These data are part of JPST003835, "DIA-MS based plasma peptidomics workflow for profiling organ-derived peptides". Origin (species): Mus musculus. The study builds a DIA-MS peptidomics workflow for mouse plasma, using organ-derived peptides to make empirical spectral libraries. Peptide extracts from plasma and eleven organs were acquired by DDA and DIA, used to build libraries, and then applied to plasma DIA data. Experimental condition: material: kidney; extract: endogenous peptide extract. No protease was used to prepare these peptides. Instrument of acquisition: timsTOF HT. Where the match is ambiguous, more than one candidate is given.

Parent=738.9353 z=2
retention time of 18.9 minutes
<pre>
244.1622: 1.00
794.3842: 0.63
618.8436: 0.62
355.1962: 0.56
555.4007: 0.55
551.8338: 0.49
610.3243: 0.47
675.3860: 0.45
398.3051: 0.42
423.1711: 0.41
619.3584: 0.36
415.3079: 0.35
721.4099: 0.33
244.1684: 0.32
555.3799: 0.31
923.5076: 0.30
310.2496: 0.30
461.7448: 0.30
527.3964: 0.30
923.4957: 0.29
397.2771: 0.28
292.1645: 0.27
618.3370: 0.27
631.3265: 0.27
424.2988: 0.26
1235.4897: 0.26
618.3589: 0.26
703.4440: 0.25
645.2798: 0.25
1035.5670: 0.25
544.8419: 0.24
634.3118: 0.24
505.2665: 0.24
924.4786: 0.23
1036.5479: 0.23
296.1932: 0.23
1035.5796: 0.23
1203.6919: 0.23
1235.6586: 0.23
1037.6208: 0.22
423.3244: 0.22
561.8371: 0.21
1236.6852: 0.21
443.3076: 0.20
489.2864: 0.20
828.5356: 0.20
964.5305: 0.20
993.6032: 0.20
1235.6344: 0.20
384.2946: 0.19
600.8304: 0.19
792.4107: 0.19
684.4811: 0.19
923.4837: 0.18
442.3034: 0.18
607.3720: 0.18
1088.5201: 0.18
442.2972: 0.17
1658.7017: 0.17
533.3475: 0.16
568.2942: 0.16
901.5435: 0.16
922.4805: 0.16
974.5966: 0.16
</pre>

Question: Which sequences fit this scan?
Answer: KLSILKYQMQPK - secure

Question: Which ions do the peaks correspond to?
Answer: 244.17 is y2, 631.33 is y5, 794.38 is y6, 922.48 is y7, 461.74 is y7 2+, 1035.57 is y8, 1235.66 is y10, 618.34 is y10 2+, 442.30 is b4, 555.38 is b5, 974.60 is b8, 355.20 is y3-NH3, 424.30 is b4-H2O, 828.54 is b7-H2O, 423.17 is int(YQM), 923.48 is y7 isotope

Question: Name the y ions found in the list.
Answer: y2, y5, y6, y7, y8 and y10.